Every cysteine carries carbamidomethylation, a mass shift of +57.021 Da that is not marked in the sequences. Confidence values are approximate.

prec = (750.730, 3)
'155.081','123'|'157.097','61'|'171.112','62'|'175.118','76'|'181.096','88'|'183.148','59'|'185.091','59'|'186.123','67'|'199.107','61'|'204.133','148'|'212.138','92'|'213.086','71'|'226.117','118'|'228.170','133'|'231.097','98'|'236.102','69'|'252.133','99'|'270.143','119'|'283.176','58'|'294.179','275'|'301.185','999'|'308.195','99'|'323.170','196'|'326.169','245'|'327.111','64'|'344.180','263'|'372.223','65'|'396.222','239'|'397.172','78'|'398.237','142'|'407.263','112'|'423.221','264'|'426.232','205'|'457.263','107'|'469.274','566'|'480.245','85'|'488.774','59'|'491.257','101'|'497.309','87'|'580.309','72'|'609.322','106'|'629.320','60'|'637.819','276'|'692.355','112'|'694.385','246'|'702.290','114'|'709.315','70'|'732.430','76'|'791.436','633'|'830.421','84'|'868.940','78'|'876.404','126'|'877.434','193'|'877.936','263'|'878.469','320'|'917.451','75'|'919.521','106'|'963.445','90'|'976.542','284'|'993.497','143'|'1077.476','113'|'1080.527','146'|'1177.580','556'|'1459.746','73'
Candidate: VKPTAPPLDGPPSDSPPQPAPGK
Posterior probability: 0.99
Modified residues: none
Molecular formula: C101H160N26O32
Monoisotopic mass: 2249.1692 Da
Precursor neutral mass: 2249.168 Da
Explained peaks:
'155.081','123' <internal GP>|'157.097','61' <internal PS-CO>|'171.112','62' <internal PT-CO>|'175.118','76' <unknown>|'181.096','88' <internal PT-H2O>|'183.148','59' <unknown>|'185.091','59' <internal PS>|'186.123','67' <y2-H2O>|'199.107','61' <internal PT>|'204.133','148' <y2>|'212.138','92' <unknown>|'213.086','71' <unknown>|'226.117','118' <internal PQ>|'228.170','133' <b2>|'231.097','98' <unknown>|'236.102','69' <unknown>|'252.133','99' <internal GPP>|'270.143','119' <internal PTA>|'283.176','58' <y3-H2O>|'294.179','275' <unknown>|'301.185','999' <y3>|'308.195','99' <b3-NH3>|'323.170','196' <internal PPQ>|'326.169','245' <internal PLD>|'327.111','64' <unknown>|'344.180','263' <unknown>|'372.223','65' <y4>|'396.222','239' <y8++>|'397.172','78' <internal PPSD>|'398.237','142' <internal KPTA>|'407.263','112' <unknown>|'423.221','264' <internal PPLD>|'426.232','205' <unknown>|'457.263','107' <unknown>|'469.274','566' <y5>|'480.245','85' <internal PPLDG>|'488.774','59' <b10++>|'491.257','101' <internal PPQPA>|'497.309','87' <b5>|'580.309','72' <y6-NH3>|'609.322','106' <unknown>|'629.320','60' <unknown>|'637.819','276' <y13++>|'692.355','112' <unknown>|'694.385','246' <y7>|'702.290','114' <unknown>|'709.315','70' <unknown>|'732.430','76' <unknown>|'791.436','633' <y8>|'830.421','84' <unknown>|'868.940','78' <unknown>|'876.404','126' <unknown>|'877.434','193' <y18++>|'877.936','263' <y18++ iso1>|'878.469','320' <y9>|'917.451','75' <unknown>|'919.521','106' <b9>|'963.445','90' <unknown>|'976.542','284' <b10>|'993.497','143' <y10>|'1077.476','113' <unknown>|'1080.527','146' <y11>|'1177.580','556' <y12>|'1459.746','73' <b15>

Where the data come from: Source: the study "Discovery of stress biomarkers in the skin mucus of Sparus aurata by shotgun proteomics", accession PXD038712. Source species: Sparus aurata. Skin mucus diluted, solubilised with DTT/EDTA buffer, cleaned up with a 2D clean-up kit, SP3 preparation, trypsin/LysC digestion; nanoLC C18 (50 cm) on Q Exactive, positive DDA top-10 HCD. The protein sample was treated with trypsin for digestion. Acquisition instrument: Q Exactive.